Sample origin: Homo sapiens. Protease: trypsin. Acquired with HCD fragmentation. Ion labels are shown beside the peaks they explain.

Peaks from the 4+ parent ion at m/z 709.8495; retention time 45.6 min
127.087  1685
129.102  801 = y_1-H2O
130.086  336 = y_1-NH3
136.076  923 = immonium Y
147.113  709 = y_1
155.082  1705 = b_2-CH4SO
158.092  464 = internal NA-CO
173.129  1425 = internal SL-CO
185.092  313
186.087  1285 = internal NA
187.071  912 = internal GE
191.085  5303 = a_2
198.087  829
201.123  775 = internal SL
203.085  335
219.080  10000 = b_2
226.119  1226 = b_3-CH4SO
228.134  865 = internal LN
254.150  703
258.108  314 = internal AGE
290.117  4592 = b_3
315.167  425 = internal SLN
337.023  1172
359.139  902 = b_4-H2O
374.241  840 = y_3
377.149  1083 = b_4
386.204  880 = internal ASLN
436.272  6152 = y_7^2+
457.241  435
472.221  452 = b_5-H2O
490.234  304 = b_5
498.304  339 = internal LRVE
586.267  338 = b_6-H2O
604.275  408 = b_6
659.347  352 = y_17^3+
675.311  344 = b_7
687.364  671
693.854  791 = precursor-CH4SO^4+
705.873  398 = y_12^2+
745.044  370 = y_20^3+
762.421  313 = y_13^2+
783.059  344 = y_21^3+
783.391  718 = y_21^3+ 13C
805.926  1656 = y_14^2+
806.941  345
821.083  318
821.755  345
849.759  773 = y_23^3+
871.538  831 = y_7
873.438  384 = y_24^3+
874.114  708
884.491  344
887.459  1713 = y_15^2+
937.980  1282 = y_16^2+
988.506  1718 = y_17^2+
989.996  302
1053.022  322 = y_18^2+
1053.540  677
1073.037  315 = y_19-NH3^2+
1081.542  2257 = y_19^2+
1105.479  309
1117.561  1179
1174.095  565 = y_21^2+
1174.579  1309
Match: M[Oxidation]AASLNAGETTYSLEHASDLRVEVQK (very strong)
Chemical formula: C119H194N34O44S
Bonds covered: 16 of 25
Protein: Rabenosyn-5 (RBSN, Q9H1K0)
Position in protein: 299-324
Precursor neutral mass: 2835.369 Da
Stretches of unproven order: M1-A2, E15-D19, L20-E23, V24-Q25